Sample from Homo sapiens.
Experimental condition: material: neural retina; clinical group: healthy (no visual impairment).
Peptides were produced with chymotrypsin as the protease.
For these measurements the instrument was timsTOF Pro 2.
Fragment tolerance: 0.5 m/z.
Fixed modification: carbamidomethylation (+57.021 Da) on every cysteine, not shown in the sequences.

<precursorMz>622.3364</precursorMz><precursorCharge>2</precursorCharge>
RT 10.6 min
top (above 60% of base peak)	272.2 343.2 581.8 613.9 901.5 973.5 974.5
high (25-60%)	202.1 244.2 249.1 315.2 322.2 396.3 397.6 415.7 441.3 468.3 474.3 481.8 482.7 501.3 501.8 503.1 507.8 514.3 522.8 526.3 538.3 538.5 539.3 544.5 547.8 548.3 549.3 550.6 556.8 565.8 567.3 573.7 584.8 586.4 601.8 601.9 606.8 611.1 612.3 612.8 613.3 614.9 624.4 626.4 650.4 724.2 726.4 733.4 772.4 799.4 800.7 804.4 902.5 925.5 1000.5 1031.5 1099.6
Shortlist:
1) TAAVEAKQVAQQ	65%
Interpreted peaks: y(7) = 772.4, y(8) = 901.5, y(9) = 1000.5, b(3) = 244.2, b(4) = 343.2, b(8) = 799.4, prec-H2O++ = 613.3, y(8) iso1 = 902.5